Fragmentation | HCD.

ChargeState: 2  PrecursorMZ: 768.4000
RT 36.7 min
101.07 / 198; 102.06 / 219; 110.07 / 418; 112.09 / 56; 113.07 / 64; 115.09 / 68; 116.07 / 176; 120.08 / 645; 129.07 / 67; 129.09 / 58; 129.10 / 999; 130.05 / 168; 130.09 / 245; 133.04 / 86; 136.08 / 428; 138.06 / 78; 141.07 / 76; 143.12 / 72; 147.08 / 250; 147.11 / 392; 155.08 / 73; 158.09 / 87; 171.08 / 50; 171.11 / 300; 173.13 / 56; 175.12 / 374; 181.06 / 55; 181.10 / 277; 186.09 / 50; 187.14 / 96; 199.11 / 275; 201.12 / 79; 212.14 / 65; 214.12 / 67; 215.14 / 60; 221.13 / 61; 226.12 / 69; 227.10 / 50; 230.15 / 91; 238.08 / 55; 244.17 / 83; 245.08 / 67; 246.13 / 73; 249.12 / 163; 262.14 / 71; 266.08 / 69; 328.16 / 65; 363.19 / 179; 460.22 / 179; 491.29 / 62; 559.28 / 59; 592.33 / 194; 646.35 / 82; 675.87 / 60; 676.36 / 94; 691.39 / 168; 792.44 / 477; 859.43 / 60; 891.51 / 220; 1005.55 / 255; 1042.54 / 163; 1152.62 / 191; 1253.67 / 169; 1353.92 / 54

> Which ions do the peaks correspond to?
147.11 -> y1, 262.14 -> y2, 363.19 -> y3, 491.29 -> y4, 592.33 -> y5, 691.39 -> y6, 792.44 -> y7, 891.51 -> y8, 1005.55 -> y9, 1152.62 -> y10, 1253.67 -> y11, 675.87 -> y12 2+, 186.09 -> b3, 129.10 -> y1-H2O, 130.09 -> y1-NH3, 158.09 -> a3, 226.12 -> int. GAP, 460.22 -> int. PTFN, 559.28 -> int. PTFNV, 120.08 -> immonium F, 676.36 -> y12 2+ isotope

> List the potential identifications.
GGAPTFNVTVTKTDK (confidence 0.90)

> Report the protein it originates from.
Profilin-1 (PFN1, P07737), residues 94 to 108.